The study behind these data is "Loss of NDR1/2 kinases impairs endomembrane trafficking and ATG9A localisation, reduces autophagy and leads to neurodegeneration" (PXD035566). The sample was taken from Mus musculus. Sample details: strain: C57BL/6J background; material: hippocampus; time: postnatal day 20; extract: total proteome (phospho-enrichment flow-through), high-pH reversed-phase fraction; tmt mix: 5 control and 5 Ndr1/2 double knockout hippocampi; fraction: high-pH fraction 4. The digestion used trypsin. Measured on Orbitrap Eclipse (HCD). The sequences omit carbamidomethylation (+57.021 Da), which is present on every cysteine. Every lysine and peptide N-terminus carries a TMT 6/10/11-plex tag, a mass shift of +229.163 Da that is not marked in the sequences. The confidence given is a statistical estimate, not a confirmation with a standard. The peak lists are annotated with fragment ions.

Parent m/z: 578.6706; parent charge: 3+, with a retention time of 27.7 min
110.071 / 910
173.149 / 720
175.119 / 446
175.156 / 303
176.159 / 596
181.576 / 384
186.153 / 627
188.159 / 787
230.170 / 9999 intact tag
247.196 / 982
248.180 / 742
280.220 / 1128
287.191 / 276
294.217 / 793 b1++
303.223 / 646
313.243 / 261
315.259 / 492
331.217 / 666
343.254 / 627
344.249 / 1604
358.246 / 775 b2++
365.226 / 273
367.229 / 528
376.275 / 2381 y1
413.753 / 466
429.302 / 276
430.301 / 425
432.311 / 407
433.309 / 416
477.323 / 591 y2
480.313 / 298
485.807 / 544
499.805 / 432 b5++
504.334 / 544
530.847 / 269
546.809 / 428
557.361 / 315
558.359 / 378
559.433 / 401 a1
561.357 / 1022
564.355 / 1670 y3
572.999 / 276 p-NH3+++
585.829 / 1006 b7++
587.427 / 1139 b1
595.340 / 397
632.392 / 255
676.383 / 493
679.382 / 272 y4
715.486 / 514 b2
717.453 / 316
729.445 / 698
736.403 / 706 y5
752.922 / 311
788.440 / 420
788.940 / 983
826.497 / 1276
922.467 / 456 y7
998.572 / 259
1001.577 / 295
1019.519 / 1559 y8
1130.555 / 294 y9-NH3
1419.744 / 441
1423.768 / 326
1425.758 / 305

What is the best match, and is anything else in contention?
KQPGEGN[Deamidated]STK [99%]

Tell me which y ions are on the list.
y1, y2, y3, y4, y5, y7 and y8.

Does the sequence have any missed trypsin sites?
1, namely after K1.

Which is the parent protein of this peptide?
A-kinase anchor protein 7 isoform alpha (Akap7, O55074), residues 56 to 65.

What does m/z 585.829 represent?
Ion: b7++. m/z: 585.829. Corresponds to the first 7 residues (KQPGEGN), charge 2+.